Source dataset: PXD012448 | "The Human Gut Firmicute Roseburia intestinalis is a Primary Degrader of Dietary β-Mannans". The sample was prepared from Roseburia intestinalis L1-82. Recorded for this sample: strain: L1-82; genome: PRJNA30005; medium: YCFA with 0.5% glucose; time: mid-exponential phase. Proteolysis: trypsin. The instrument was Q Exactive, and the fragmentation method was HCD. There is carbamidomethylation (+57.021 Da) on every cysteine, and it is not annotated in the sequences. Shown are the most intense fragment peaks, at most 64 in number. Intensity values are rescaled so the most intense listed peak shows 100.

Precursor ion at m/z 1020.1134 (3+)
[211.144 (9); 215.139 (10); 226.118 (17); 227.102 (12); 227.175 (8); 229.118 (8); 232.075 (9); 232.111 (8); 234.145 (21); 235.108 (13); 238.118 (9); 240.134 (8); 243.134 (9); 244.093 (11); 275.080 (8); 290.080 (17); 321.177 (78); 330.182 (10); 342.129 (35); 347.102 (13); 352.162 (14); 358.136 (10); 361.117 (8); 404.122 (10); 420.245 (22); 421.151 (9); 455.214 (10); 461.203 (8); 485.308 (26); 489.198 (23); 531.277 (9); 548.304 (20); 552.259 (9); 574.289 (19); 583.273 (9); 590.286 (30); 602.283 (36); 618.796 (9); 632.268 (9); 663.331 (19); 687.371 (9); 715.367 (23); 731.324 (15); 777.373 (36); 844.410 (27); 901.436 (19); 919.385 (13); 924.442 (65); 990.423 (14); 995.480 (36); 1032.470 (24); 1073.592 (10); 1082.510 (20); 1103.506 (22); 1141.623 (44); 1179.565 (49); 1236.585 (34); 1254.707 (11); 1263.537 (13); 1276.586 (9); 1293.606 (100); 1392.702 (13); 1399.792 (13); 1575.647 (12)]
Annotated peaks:
- 234.145: y2 +SK
- 321.177: y3 +S
- 420.245: y4 +V
- 548.304: y5 +Q
- 663.331: y6 +D
- 777.373: y7 +N
- 924.442: y8 +F
- 995.480: y9 +A
- 1082.510: y10 +S
- 1179.565: y11 +P
- 590.286: y11++
- 1236.585: y12 +G
- 618.796: y12++
- 1293.606: y13 +G
- 211.144: b2 +LP
- 455.214: b4 +ED
- 602.283: b5 +F
- 715.367: b6 +I
- 844.410: b7 +E
- 901.436: b8 +G
- 1032.470: b9 +M
- 1103.506: b10 +A
- 1263.537: b11 +C
- 531.277: y5-NH3
- 1276.586: y13-NH3
- 574.289: a5
- 687.371: a6
- 215.139: internal-IE-CO
- 227.102: internal-PE
- 232.075: internal-AC
- 243.134: internal-IE
- 244.093: internal-DQ
- 275.080: internal-GGC
- 290.080: internal-CE
- 342.129: internal-PED
- 347.102: internal-CEG
- 358.136: internal-NDQ
- 361.117: internal-ACE
- 404.122: internal-CEGG
- 489.198: internal-PEDF
- 632.268: internal-PSAFND
- 731.324: internal-PEDFIE
Candidates, best first:
  LPEDFIEGMACEGGCVGGPSAFNDQVSSK - 0.99
Mods: only the fixed ones
Chemical formula: C128H196N34O47S3
Theoretical neutral mass: 3057.3154 Da
Error: +1.0 ppm
Explained intensity: 77%
Observed mass: 3057.318 Da
Residues whose order the peaks leave open: L1-P2, E3-D4, E12-V16, S28-K29